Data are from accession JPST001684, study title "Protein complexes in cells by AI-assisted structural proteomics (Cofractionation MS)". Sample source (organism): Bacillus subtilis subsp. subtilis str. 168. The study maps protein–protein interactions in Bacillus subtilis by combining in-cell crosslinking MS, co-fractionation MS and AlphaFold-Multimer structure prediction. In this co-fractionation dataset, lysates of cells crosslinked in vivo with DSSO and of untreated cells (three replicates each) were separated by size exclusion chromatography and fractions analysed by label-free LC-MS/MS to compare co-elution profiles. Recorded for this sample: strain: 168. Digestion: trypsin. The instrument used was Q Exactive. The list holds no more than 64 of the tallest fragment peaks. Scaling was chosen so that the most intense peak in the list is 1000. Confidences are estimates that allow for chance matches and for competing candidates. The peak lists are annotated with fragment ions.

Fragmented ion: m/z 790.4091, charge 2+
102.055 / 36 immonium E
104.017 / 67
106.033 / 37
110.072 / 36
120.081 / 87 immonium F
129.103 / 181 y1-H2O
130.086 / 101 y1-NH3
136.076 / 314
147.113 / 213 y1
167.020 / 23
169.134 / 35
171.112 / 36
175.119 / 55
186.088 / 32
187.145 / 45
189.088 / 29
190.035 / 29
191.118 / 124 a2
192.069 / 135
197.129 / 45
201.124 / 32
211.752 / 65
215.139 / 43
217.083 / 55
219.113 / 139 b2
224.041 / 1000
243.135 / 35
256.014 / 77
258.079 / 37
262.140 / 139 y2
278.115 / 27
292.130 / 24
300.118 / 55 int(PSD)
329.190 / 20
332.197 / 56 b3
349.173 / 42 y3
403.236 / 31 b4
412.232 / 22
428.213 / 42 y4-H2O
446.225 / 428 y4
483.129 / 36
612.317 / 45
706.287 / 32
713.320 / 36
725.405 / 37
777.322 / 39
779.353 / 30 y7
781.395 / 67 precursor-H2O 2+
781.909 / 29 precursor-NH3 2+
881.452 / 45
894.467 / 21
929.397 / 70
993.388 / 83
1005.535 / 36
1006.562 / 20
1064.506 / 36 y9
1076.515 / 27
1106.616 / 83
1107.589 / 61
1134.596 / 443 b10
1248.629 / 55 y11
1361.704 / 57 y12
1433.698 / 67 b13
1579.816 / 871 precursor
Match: AFIALREGFEPSDK, confident, 99%
Bond coverage: 9 of 13; Organism: Bacillus subtilis; Observed mass: 1578.804 Da; Stretches of unproven order: A1-F2, R6-E7, G8-E10